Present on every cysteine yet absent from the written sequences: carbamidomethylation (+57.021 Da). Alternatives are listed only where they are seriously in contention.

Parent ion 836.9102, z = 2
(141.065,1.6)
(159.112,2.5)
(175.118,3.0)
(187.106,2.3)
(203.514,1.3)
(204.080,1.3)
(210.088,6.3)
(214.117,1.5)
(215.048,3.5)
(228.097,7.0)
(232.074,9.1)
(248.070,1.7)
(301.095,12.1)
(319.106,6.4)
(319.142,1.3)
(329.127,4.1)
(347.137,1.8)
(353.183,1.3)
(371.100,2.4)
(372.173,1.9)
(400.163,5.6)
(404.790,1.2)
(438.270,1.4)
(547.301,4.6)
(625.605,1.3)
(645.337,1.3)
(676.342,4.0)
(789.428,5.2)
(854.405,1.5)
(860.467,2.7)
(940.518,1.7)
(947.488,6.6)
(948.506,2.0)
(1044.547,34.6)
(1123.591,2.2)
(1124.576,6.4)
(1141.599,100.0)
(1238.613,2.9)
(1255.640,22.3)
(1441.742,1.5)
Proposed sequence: ACSVNPPSAIEMQLR - very strong, 99%
PTMs: only the fixed ones; Calculated monoisotopic mass: 1671.8073 Da; Precursor mass error: -0.8 ppm; Matched intensity: 87%; Backbone bonds with an ion: 11 of 14
Interpreted peaks: 159.112 [int. SV-28] | 175.118 [y1] | 187.106 [int. SV] | 204.080 [a2] | 214.117 [int. VN] | 232.074 [b2] | 248.070 [int. CS] | 301.095 [b3-18] | 319.106 [b3] | 329.127 [int. CSV-18] | 347.137 [int. CSV] | 353.183 [int. PPSA] | 400.163 [b4-18] | 547.301 [y4] | 676.342 [y5] | 789.428 [y6] | 860.467 [y7] | 947.488 [y8] | 1044.547 [y9] | 1123.591 [y10-18] | 1124.576 [y10-17] | 1141.599 [y10] | 1238.613 [y11-17] | 1255.640 [y11] | 1441.742 [y13]

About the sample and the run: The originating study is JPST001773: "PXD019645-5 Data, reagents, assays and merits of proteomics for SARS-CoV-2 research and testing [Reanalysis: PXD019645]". Digestion protease: trypsin. The mass spectrometer was Orbitrap Fusion Lumos.